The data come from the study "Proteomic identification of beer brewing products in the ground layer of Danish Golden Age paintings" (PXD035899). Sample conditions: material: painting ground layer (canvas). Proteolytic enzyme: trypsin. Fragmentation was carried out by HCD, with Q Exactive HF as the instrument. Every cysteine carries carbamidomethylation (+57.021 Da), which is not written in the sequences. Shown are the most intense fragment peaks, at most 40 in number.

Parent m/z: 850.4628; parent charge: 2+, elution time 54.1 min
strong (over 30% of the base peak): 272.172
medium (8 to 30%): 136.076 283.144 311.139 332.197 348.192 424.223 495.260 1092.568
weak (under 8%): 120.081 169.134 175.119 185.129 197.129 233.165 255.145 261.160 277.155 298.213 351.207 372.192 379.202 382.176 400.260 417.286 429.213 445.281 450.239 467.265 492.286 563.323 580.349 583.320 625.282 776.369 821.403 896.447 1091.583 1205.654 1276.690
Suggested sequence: YFIALPVPSQ(deam)PVDPR
Estimated probability: 95%
Other possibilities: nothing close
Modified residues: deamidation on Q10; Molecular formula: C81H122N18O22; Precursor error: +7.6 ppm; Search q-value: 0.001; Neutral mass: 1698.911 Da
Explained peaks: 120.08 -> immonium F, 136.08 -> immonium Y, 169.13 -> PV-28 internal, 175.12 -> y1, 185.13 -> IA internal, 197.13 -> PV internal, 233.17 -> FI-28 internal, 255.15 -> y2-17, 261.16 -> FI internal, 272.17 -> y2, 283.14 -> a2, 298.21 -> IAL internal, 311.14 -> b2, 332.20 -> FIA internal, 424.22 -> b3, 445.28 -> FIAL internal, 467.27 -> a4, 495.26 -> b4, 583.32 -> y5, 625.28 -> PSQ(deam)PVD internal, 896.45 -> y8, 1092.57 -> y10, 1205.65 -> y11, 1276.69 -> y12